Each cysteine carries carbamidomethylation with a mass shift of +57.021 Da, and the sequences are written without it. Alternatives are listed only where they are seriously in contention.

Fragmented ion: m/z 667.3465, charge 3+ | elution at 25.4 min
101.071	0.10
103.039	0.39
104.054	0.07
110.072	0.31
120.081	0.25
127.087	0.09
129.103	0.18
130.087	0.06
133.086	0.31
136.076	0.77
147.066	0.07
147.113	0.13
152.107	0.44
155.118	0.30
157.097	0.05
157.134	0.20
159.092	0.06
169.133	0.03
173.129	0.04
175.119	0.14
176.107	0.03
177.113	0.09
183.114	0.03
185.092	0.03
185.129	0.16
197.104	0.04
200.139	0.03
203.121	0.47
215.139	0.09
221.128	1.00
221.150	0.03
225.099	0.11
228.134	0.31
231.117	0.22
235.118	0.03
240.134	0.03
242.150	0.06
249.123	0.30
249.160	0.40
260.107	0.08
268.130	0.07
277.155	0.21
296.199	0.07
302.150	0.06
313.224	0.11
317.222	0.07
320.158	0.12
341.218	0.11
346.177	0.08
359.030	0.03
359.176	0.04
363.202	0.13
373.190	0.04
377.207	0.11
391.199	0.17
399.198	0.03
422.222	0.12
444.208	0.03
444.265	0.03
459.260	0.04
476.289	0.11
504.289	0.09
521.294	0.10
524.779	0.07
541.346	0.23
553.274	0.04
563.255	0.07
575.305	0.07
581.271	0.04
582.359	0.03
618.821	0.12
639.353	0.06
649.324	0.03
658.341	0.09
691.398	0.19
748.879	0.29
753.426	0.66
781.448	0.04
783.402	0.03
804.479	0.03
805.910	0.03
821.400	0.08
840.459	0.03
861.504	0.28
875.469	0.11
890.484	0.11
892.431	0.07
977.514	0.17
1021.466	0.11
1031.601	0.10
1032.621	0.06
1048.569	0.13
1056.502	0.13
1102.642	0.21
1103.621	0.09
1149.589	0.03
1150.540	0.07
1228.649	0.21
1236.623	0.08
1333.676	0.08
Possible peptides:
1) GGIYLYPSTASHPDGK[Crotonyl]LR (99%)
PTMs: crotonylation on K16 | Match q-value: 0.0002 | Organism: Escherichia coli | Measured neutral mass: 1999.018 Da | Stretches of unproven order: G1-I3, P13-D14, G15-L17
Peak identities: 136.076 -> imm(Y) | 753.426 -> y6 | 110.072 -> imm(H) | 228.134 -> b3 | 748.879 -> y13++ | 541.346 -> y4 | 391.199 -> b4 | 977.514 -> y8 | 175.119 -> y1 | 363.202 -> a4 | 618.821 -> y11++ | 890.484 -> y7 | 658.341 -> y12-H2O++ | 1236.623 -> y11 | 1333.676 -> y12 | 575.305 -> y10++ | 524.779 -> y9++ | 639.353 -> y5-NH3 | 581.271 -> internal-PSTASH | 373.190 -> b4-H2O | 200.139 -> a3 | 444.208 -> internal-PSTAS
Looks chimeric with: VMAGLGIAVVSTSK [z=2] - 147.113 -> y1 | 231.117 -> b2 | 359.176 -> b4 | 422.222 -> y4 | 521.294 -> y5 | 691.398 -> y7 | 804.479 -> y8 | 861.504 -> y9 | 1102.642 -> y12

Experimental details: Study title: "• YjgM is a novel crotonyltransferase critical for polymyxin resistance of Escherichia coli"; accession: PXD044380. The sample is from Escherichia coli. The study asks whether lysine crotonylation occurs in Escherichia coli and how the crotonyltransferase YjgM affects polymyxin resistance through crotonylation of PmrA. Crotonylated peptides were enriched from whole-cell protein digests and analysed by LC-MS/MS. Only one wild-type run is deposited here. Digestion: trypsin. MS instrument: Q Exactive | fragmentation: HCD.